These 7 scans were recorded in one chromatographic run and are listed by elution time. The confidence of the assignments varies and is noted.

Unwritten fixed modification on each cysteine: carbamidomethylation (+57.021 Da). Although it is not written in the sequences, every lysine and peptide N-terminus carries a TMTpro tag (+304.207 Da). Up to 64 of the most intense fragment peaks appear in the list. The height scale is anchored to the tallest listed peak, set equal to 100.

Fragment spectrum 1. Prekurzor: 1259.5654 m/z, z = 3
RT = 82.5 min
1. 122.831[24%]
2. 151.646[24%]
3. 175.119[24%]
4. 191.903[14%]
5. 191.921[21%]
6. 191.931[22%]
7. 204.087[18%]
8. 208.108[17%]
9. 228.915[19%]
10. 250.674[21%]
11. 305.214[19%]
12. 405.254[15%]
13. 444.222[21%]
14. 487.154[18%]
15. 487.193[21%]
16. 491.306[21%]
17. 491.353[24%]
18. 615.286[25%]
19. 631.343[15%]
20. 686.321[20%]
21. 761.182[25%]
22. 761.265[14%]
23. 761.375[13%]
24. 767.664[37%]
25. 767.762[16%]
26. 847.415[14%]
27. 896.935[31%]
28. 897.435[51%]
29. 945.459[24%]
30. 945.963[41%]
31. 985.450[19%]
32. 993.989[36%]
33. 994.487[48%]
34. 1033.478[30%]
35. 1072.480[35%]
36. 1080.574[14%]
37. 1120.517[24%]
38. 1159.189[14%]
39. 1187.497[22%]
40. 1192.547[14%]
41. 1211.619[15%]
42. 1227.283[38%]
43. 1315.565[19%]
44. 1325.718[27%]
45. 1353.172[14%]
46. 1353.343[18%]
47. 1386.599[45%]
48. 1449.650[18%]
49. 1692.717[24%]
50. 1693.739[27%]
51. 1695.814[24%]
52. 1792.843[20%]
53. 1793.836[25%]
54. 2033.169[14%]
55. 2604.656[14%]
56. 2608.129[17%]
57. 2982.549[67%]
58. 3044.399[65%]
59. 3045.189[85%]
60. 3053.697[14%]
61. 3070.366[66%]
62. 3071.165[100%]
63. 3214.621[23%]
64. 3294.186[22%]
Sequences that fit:
- YYSEGESAGGGSSS[Phospho]SPPPPLVAQN[Deamidated]SGGGGAAGGGPGDR | highly likely, 90%
Organism: Mus musculus; Precursor neutral mass: 3775.674 Da
Marked peaks: 175.119: y1 +R; 444.222: y4 +PGD; 615.286: y7 +GGG; 686.321: y8 +A; 985.450: y13; 1072.480: y14 +S; 1187.497: y15 +N[Deamidated]; 1315.565: y16 +Q; 1386.599: y17 +A; 1695.814: y20 +PLV; 1792.843: y21 +P; 896.935: y21(2+); 945.459: y22(2+) +P; 993.989: y23(2+) +P; 631.343: b2 +YY; 847.415: b4 +SE; 1033.478: b6 +GE; 1120.517: b7 +S; 1449.650: b12; 1692.717: b15-H3PO4; 305.214: cleaved tag; 897.435: y21(2+) 13C; 945.963: y22(2+) 13C; 994.487: y23(2+) 13C; 1793.836: y21 13C

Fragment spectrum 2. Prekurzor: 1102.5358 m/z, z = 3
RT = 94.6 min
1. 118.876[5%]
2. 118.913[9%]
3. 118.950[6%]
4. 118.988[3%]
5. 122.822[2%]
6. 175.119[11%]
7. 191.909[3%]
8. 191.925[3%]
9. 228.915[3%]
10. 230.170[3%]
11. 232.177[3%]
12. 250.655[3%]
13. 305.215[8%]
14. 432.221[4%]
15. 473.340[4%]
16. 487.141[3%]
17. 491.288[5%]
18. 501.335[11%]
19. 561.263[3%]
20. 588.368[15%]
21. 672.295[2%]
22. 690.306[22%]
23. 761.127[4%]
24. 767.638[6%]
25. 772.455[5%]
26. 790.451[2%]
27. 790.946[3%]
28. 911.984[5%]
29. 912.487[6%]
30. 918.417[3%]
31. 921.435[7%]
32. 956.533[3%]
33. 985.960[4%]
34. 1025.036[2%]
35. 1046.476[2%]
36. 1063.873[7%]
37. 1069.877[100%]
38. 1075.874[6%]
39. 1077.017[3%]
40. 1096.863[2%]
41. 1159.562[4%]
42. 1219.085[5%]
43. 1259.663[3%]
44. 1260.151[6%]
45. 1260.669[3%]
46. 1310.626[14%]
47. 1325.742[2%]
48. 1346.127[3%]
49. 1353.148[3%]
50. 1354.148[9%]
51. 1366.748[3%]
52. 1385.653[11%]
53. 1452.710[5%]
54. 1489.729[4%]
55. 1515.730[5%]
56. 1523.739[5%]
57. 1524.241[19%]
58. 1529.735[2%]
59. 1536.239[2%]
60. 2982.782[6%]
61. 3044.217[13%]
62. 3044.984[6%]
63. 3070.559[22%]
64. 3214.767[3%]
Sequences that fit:
- PVSPSPSVLS[Phospho]EGRNEPELQLDEEQER | highly likely, 95%
Organism: Mus musculus; Precursor neutral mass: 3304.586 Da
Marked peaks: 175.119: y1 +R; 432.221: y3 +QE; 561.263: y4 +E; 690.306: y5 +E; 918.417: y7 +LD; 1046.476: y8 +Q; 1159.562: y9 +L; 1385.653: y11 +PE; 921.435: y15(2+); 985.960: y16(2+) +E; 501.335: b2 +PV; 588.368: b3 +S; 772.455: b5 +PS; 956.533: b7 +PS; 672.295: y5-H2O; 1077.017: y18-H3PO4(2+); 1310.626: y23-H3PO4(2+); 1354.148: y24-H3PO4(2+); 1366.748: b11-H3PO4; 911.984: b15-H3PO4(2+); 1025.036: b17-H3PO4(2+); 1259.663: b21-H3PO4(2+); 473.340: a2; 1069.877: p-H3PO4(3+); 1096.863: p-NH3(3+); 305.215: cleaved tag; 912.487: b15-H3PO4(2+) 13C

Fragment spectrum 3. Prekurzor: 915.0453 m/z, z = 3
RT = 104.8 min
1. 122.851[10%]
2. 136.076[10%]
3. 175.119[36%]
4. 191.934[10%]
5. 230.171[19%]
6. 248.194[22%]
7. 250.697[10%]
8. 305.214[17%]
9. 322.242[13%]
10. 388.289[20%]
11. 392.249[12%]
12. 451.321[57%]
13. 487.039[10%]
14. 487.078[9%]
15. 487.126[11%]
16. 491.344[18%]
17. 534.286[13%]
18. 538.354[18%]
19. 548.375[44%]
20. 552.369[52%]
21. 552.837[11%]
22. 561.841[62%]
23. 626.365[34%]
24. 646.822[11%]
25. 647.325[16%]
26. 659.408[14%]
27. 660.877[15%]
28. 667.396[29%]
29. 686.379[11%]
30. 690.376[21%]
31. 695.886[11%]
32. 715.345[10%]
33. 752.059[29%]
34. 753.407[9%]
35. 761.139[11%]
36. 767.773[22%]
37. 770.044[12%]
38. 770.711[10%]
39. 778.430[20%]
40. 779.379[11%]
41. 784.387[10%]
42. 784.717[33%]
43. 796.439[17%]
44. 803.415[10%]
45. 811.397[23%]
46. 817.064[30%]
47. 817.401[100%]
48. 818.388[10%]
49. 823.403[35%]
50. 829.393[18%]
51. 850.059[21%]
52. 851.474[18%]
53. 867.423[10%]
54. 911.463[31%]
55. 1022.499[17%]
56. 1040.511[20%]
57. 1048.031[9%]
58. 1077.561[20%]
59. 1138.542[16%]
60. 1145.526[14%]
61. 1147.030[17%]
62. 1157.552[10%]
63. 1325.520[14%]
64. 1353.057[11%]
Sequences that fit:
- SCYNLTNPSDS[Phospho]GRGS[Phospho]S[Phospho]LLDR | less likely, 10%
- SCYNLTNPS[Phospho]DSGRGS[Phospho]S[Phospho]LLDR | less likely, 5%
- SCYNLTNPS[Phospho]DS[Phospho]GRGSS[Phospho]LLDR | less likely, 5%
- SCYNLTNPS[Phospho]DS[Phospho]GRGS[Phospho]SLLDR | less likely, 5%
- something unlisted | more likely than not, 75%
The site of the modification is ambiguous.
Precursor neutral mass: 2742.114 Da
Marked peaks (best match): 175.119: y1 +R; 392.249: b1 +S; 715.345: b3 +CY; 829.393: b4 +N; 1157.552: b7 +LTN; 1022.499: y9-H3PO4; 136.076: Imm-Y; 305.214: cleaved tag

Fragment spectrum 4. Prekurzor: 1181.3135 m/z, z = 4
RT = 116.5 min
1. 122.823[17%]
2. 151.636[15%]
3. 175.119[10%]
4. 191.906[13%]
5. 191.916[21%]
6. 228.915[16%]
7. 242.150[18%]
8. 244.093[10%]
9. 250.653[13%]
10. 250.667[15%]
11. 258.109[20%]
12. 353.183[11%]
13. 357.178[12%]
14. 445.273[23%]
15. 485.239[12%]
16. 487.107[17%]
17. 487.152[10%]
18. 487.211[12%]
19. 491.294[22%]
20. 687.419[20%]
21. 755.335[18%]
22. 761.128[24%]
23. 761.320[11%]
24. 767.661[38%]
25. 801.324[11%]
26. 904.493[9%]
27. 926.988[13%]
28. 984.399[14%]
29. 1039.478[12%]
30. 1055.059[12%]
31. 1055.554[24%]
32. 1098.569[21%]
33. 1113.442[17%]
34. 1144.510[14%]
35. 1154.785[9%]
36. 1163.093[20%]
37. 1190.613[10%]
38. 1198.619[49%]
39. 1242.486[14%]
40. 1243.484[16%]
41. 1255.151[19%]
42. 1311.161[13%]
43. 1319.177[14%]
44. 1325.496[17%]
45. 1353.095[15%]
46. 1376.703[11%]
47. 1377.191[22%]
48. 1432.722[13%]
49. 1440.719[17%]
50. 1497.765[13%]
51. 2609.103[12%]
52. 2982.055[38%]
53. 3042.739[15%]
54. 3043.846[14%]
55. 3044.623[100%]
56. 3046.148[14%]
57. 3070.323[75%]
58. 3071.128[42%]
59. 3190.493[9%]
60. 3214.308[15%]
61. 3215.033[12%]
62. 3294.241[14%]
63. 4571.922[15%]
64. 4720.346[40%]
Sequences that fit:
- S[Phospho]APDGGDEETQEQLQDQIAESGSIEEEEKTDNATLLR selected as M+1 | more likely than not, 80%
- S[Phospho]APDGGDEETQ[Deamidated]EQLQDQIAESGSIEEEEKTDNATLLR | less likely, 5%
- something unlisted | less likely, 15%
Either deamidation, or the instrument picked a heavier isotope.
Organism: Mus musculus; Precursor neutral mass: 4721.225 Da (M+1 peak)
Marked peaks (best match): 175.119: y1 +R; 687.419: y6; 1055.059: y16(2+); 1098.569: y17(2+) +S; 1163.093: y18(2+) +E; 1198.619: y19(2+) +A; 1255.151: y20(2+) +I; 1319.177: y21(2+) +Q; 1376.703: y22(2+) +D; 1440.719: y23(2+) +Q; 755.335: b4; 984.399: b7 +GGD; 1113.442: b8 +E; 1242.486: b9 +E; 445.273: b2-H3PO4; 1144.510: b9-H3PO4; 357.178: internal-LQD; 485.239: internal-QLQD; 1055.554: y16(2+) 13C; 1243.484: b9 13C

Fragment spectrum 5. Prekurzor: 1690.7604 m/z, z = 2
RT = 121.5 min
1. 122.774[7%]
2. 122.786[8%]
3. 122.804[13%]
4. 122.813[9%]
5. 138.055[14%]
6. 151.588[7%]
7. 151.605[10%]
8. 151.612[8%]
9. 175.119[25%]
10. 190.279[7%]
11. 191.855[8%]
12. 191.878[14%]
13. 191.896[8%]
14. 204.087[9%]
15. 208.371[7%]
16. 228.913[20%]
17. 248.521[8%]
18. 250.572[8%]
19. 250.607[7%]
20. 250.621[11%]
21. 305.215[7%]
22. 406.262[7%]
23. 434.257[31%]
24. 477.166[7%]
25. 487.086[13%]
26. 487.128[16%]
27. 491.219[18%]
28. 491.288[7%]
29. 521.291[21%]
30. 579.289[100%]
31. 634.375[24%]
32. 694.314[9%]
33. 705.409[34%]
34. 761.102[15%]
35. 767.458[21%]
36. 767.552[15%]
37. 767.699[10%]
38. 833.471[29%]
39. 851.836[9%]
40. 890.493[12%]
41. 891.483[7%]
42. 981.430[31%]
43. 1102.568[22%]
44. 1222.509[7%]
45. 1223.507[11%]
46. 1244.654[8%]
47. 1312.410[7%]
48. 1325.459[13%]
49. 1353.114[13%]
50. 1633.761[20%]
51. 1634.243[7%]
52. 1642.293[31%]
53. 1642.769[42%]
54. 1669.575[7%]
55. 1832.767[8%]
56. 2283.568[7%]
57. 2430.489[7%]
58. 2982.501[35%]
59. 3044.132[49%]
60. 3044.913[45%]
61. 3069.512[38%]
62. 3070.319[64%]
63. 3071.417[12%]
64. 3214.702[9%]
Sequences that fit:
- ESLAQGPDAAT[Phospho]ADELSSLGSDSEAN[Deamidated]GFAER | highly likely, 90%
Organism: Mus musculus; Precursor neutral mass: 3379.506 Da
Marked peaks: 175.119: y1 +R; 579.289: y5; 694.314: y6 +N[Deamidated]; 981.430: y9 +SEA; 434.257: b1 +E; 521.291: b2 +S; 634.375: b3 +L; 705.409: b4 +A; 833.471: b5 +Q; 890.493: b6 +G; 1102.568: b8 +PD; 1244.654: b10 +AA; 1222.509: y12-H2O; 406.262: a1; 305.215: cleaved tag

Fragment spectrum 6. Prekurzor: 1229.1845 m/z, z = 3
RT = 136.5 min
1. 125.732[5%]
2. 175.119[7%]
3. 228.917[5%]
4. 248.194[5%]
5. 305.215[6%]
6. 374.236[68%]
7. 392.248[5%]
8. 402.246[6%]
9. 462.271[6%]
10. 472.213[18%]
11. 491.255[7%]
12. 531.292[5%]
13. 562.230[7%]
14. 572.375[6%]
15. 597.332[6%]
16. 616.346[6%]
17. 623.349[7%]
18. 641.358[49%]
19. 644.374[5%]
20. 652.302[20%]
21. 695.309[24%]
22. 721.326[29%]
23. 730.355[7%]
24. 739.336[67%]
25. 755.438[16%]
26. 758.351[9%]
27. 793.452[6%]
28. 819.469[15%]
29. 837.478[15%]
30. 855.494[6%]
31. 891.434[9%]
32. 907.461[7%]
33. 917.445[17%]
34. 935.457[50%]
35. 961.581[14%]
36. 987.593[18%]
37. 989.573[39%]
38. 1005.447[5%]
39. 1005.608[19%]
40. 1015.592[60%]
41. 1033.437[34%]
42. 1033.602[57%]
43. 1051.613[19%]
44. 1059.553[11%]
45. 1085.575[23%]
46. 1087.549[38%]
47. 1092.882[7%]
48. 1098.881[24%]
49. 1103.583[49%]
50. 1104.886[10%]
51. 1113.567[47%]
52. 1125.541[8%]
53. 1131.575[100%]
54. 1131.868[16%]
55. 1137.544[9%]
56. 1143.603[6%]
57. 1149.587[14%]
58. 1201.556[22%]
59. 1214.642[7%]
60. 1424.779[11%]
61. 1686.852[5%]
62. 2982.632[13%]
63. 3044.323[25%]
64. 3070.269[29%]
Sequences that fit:
- S[Phospho]VVNS[Phospho]PHHS[Phospho]TQS[Phospho]DTCPLAQEEILEINR | less likely, 30%
- S[Phospho]VVNS[Phospho]PHHS[Phospho]T[Phospho]QSDTCPLAQEEILEINR | less likely, 20%
- S[Phospho]VVNS[Phospho]PHHS[Phospho]TQSDT[Phospho]CPLAQEEILEINR | less likely, 15%
- S[Phospho]VVNS[Phospho]PHHST[Phospho]QS[Phospho]DTCPLAQEEILEINR | less likely, 10%
- something unlisted | less likely, 25%
The site of the modification is ambiguous.
Precursor neutral mass: 3684.532 Da
Marked peaks (best match): 175.119: y1 +R; 402.246: y3 +IN; 531.292: y4 +E; 644.374: y5 +L; 1143.603: y9; 1214.642: y10 +A; 1424.779: y12 +PL; 472.213: b1 +S[Phospho]; 935.457: y16-H3PO4(2+); 572.375: b3-H3PO4; 305.215: cleaved tag

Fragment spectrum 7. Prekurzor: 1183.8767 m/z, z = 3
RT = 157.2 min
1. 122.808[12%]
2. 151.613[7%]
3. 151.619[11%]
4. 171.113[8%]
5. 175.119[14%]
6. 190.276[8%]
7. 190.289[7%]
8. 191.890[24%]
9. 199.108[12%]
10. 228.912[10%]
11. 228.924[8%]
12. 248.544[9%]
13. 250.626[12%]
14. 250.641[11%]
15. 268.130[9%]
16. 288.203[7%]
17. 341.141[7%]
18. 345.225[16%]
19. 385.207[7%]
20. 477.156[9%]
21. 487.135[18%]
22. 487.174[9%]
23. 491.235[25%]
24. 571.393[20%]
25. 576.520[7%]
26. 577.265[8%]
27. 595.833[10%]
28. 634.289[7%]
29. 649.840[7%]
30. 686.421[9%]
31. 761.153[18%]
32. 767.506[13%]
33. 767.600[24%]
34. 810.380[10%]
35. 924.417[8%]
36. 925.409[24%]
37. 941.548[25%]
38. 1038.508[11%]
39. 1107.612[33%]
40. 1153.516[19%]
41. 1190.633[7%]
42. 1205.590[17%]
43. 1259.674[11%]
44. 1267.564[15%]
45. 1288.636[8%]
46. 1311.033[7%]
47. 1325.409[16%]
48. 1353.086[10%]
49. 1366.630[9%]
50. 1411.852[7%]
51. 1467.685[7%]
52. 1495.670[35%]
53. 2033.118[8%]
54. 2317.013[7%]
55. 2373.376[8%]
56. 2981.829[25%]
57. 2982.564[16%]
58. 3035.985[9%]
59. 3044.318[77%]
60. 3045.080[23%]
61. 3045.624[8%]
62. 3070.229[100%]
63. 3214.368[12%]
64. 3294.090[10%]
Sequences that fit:
- DTSSN[Deamidated]DINGGVEPTPSTVS[Phospho]TPS[Phospho]PSADLLGLR | highly likely, 85%
- DTSSNDINGGVEPTPSTVST[Phospho]PS[Phospho]PSADLLGLR selected as M+1 | less likely, 5%
Organism: Mus musculus; Precursor neutral mass: 3548.608 Da
Marked peaks (best match): 175.119: y1 +R; 288.203: y2 +L; 345.225: y3 +G; 571.393: y5 +LL; 686.421: y6 +D; 941.548: y9 +PSA; 1205.590: y11 +PS[Phospho]; 810.380: b5; 925.409: b6 +D; 1107.612: y11-H3PO4; 1288.636: y12-H2O; 385.207: internal-PSTV

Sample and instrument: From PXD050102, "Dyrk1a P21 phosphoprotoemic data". The sample analysed here came from Mus musculus. Sample conditions: material: whole brain; time: postnatal day 21; extract: phosphopeptide immunoaffinity enrichment. Protein cleavage by trypsin. Measured on Orbitrap Fusion (HCD).